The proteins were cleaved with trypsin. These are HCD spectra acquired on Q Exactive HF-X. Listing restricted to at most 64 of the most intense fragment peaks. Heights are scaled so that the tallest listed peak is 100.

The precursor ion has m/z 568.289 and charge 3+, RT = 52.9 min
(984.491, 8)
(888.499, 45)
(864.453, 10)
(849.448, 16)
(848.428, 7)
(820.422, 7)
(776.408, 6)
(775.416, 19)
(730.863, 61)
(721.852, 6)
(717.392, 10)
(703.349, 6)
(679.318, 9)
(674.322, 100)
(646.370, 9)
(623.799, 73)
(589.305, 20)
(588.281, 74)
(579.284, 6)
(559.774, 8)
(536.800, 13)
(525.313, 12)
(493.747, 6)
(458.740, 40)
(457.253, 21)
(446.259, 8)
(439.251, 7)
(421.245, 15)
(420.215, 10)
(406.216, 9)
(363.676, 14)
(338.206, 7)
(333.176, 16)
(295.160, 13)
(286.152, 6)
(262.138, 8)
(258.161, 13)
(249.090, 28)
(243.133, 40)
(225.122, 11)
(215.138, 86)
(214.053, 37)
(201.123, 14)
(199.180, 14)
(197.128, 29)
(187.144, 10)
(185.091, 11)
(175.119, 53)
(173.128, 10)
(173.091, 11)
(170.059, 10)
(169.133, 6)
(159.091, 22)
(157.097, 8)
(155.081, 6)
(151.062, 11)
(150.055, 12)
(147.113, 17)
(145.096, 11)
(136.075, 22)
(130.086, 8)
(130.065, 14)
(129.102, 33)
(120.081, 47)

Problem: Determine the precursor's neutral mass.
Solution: By the relation M = (m/z − 1.00728) × 3, M is 1701.845 Da.

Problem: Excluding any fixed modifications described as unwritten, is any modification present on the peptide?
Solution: None to report.

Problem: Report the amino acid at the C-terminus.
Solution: Arginine, i.e. R.

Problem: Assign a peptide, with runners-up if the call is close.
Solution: ELLTAGSDGRGGIWDR [0.99]

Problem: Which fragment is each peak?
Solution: 145.096 = TA-CO internal; 155.081 = TA-H2O internal; 159.091 = W immonium; 173.091 = TA internal; 175.119 = y(1); 215.138 = a(2); 225.122 = b(2)-H2O; 243.133 = b(2); 286.152 = y(4)-H2O^2; 295.160 = y(4)^2; 338.206 = b(3)-H2O; 439.251 = b(4)-H2O; 458.740 = y(8)^2; 559.774 = y(10)^2; 588.281 = y(11)^2; 589.305 = y(4); 623.799 = y(12)^2; 674.322 = y(13)^2; 703.349 = y(6); 721.852 = y(14)-H2O^2; 730.863 = y(14)^2

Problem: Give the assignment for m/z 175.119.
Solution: The m/z 175.119 peak is y(1), meaning the last residue (R), charge 1+.